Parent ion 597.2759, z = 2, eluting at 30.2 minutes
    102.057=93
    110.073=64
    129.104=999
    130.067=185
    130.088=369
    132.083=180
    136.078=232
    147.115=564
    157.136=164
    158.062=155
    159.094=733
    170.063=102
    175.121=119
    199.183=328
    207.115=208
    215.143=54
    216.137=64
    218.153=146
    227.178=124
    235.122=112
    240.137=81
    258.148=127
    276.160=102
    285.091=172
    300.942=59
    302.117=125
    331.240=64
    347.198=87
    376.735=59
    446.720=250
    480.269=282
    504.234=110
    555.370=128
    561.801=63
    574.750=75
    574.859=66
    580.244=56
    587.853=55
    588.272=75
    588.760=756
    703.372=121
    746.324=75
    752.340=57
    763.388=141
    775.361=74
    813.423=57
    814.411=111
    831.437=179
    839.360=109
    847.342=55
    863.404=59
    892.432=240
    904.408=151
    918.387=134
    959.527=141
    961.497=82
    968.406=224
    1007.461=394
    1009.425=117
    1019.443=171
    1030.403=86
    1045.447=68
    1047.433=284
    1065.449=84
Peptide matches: {"WDEMREAEK": "99%"}
Modified residues: none
Monoisotopic mass: 1192.5183 Da
Mass error: +15.9 ppm
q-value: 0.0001
Peaks accounted for: {"102.057": "imm(E)", "129.104": "y1-H2O", "130.088": "y1-NH3", "147.115": "y1", "159.094": "imm(W)", "258.148": "y2-H2O", "276.160": "y2", "302.117": "b2", "347.198": "y3", "446.720": "y7++", "504.234": "y8++", "588.272": "p-H2O++", "588.760": "p-NH3++", "763.388": "y6", "892.432": "y7", "918.387": "b7", "1007.461": "y8", "1019.443": "a8", "1030.403": "b8-NH3", "1047.433": "b8"}

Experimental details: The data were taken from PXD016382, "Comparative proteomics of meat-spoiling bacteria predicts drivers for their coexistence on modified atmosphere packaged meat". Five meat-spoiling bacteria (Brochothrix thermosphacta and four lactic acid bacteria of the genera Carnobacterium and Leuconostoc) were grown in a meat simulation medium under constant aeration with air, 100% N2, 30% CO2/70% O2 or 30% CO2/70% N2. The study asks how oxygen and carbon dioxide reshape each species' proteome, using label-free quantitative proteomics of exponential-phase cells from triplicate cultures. Experimental condition: material: bacterial cells; medium: meat simulation medium; time: exponential growth phase. Enzyme used for proteolysis: trypsin. MS instrument: Q Exactive HF-X | fragmentation: HCD.